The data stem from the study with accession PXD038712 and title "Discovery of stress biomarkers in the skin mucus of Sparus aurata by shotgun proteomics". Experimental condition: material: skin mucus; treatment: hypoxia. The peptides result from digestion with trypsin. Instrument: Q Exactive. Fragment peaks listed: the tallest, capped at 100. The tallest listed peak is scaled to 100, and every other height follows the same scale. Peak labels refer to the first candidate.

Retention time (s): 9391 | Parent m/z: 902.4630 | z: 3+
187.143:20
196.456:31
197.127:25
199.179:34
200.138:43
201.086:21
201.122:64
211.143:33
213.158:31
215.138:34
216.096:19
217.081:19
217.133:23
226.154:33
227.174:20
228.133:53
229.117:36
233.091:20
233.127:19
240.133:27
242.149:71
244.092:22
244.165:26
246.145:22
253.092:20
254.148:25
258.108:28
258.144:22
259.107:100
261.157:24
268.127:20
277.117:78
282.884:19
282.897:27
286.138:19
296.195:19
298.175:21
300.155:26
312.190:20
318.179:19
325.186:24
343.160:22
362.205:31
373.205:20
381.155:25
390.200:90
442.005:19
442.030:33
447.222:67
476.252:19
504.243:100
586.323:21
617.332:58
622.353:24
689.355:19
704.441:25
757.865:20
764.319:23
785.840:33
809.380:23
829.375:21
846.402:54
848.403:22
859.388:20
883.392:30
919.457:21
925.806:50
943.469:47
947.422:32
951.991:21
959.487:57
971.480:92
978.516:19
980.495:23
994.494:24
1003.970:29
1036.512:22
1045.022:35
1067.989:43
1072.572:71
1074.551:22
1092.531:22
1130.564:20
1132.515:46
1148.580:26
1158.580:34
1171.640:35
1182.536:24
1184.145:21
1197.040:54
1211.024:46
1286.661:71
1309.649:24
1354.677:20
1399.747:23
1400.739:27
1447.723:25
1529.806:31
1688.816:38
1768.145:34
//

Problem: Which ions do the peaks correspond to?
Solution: 846.402 = y7 | 959.487 = y8 +L | 1072.572 = y9 +L | 1171.640 = y10 +V | 586.323 = y10 2+ | 1286.661 = y11 +D | 1399.747 = y12 +I | 1688.816 = y14 +C[Carbamidomethyl]E | 971.480 = y17 2+ +GPV | 1045.022 = y18 2+ +F | 1158.580 = y21 2+ +GGL | 277.117 = b2 +[Acetyl]-SF | 390.200 = b3 +L | 447.222 = b4 +G | 504.243 = b5 +G | 617.332 = b6 +L | 829.375 = y7-NH3 | 1036.512 = y18-NH3 2+ | 259.107 = b2-H2O | 362.205 = a3 | 476.252 = a5 | 228.133 = int(LGG) | 254.148 = int(GPV) | 318.179 = int(FLG) | 343.160 = int(LND) | 1400.739 = y12 M+1

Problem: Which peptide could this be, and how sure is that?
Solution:
#1 [Acetyl]-SFLGGLFGPVC[Carbamidomethyl]EIDVLLNDAENRK (fairly confident, 90%)